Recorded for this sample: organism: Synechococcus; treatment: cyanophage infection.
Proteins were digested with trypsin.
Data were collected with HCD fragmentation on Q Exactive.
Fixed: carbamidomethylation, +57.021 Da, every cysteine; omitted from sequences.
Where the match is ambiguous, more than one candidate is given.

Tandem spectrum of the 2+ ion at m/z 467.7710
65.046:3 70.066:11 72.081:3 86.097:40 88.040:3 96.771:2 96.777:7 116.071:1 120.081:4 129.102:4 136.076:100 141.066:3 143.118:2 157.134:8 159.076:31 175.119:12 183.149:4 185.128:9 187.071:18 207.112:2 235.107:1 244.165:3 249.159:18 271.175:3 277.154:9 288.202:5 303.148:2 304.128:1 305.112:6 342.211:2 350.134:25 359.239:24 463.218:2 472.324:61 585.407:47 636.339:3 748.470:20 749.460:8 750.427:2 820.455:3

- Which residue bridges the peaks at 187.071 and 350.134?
  The spacing of 163.063 matches tyrosine (Y), whose residue mass is 163.063.

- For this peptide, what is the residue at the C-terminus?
  Arginine, written R.

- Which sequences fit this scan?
  DAYLIALR [99%]

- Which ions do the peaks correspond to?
  86.097 -> imm(L/I) | 88.040 -> a1+ | 136.076 -> imm(Y) | 157.134 -> internal-IA-CO | 159.076 -> a2+ | 175.119 -> y1+ | 185.128 -> internal-IA | 187.071 -> b2+ | 207.112 -> internal-AY-CO | 235.107 -> internal-AY | 249.159 -> internal-YL-CO | 271.175 -> y2-NH3+ | 277.154 -> internal-YL | 288.202 -> y2+ | 342.211 -> y3-NH3+ | 350.134 -> b3+ | 359.239 -> y3+ | 463.218 -> b4+ | 472.324 -> y4+ | 585.407 -> y5+ | 748.470 -> y6+

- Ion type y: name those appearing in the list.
  y1, y2, y3, y4, y5 and y6.

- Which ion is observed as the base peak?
  The m/z 136.076 peak is imm(Y), meaning the immonium ion of tyrosine.

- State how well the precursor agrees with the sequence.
  A theoretical m/z of 467.7715 puts the error at -1.0 ppm.

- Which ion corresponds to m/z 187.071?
  Ion b2+ is the peak at m/z 187.071: the first 2 residues (DA), charge 1+.